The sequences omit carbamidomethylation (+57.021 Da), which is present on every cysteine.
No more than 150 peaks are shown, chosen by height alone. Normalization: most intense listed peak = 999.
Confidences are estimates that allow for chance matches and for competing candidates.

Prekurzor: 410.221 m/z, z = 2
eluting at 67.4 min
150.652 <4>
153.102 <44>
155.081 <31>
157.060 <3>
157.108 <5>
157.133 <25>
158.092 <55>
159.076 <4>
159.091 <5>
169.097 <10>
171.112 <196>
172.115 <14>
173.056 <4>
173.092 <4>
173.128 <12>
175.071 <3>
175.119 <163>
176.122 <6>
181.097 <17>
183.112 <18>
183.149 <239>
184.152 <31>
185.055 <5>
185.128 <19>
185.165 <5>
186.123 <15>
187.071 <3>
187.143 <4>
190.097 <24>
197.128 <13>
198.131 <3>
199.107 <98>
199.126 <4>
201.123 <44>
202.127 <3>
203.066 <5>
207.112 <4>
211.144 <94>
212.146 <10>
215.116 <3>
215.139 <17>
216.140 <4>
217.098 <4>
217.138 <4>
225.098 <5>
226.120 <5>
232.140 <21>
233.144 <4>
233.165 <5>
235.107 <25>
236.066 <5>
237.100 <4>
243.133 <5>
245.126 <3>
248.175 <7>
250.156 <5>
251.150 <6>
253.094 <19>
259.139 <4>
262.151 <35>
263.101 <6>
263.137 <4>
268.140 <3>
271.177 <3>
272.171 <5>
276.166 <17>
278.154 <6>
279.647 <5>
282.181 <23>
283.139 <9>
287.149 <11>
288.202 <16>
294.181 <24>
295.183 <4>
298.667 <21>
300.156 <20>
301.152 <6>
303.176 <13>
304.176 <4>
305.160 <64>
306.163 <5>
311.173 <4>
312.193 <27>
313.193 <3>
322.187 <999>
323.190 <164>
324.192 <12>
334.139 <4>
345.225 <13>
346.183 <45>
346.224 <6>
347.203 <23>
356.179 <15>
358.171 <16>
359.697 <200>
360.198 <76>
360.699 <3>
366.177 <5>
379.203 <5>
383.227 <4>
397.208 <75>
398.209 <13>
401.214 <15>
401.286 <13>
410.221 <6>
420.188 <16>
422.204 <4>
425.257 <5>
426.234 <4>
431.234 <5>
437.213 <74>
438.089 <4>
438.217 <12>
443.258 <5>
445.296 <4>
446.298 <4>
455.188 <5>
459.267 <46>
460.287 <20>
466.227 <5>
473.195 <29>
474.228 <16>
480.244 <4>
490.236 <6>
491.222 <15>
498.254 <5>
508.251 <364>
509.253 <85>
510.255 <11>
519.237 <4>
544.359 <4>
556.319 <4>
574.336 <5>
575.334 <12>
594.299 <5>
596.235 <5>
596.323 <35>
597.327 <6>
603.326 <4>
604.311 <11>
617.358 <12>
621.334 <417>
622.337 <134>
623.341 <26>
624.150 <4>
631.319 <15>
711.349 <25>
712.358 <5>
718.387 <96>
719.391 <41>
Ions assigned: 175.119 is y1 +R, 322.187 is y2 +F, 437.213 is y3 +D, 508.251 is y4 +A, 621.334 is y5 +L, 311.173 is y5^2, 718.387 is y6 +P, 359.697 is y6^2, 199.107 is b2 +TP, 312.193 is b3 +L, 383.227 is b4 +A, 498.254 is b5 +D, 157.108 is y1-H2O, 158.092 is y1-NH3, 304.176 is y2-H2O, 305.160 is y2-NH3, 420.188 is y3-NH3, 490.236 is y4-H2O, 491.222 is y4-NH3, 603.326 is y5-H2O, 604.311 is y5-NH3, 181.097 is b2-H2O, 294.181 is b3-H2O, 480.244 is b5-H2O, 171.112 is a2, 401.214 is parent-H2O^2, 410.221 is parent^2, 157.133 is internal LA-CO, 159.076 is internal AD-CO, 183.149 is internal PL-CO, 185.128 is internal LA, 187.071 is internal AD, 211.144 is internal PL, 235.107 is internal DF-CO, 263.101 is internal DF, 282.181 is internal PLA, 300.156 is internal LAD, 334.139 is internal ADF, 397.208 is internal PLAD, 172.115 is a2 iso1, 176.122 is y1 iso1, 184.152 is internal PL-CO iso1, 212.146 is internal PL iso1, 295.183 is b3-H2O iso1, 306.163 is y2-NH3 iso1, 313.193 is b3 iso1, 323.190 is y2 iso1, 324.192 is y2 iso2, 360.198 is y6^2 iso1, 360.699 is y6^2 iso2, 398.209 is internal PLAD iso1, 438.217 is y3 iso1, 509.253 is y4 iso1, 510.255 is y4 iso2, 622.337 is y5 iso1, 623.341 is y5 iso2, 719.391 is y6 iso1
Candidate: TPLADFR - almost certain, 99%
Modified residues: none | Molecular formula: C37H58N10O11 | Calculated mass: 818.4287 Da | Explained intensity: 80% | Bonds covered: 6 of 6 | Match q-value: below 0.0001 | Source protein: DNA gyrase subunit A (gyrA, Q5LRS4) | Residues: 558-564 | Order not shown by the fragments: none

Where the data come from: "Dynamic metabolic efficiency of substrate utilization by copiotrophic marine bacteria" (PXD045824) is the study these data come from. Species in the dataset: Alteromonas macleodii and Ruegeria pomeroyi DSS-3. The proteins underwent trypsin digestion. MS instrument: Orbitrap Fusion.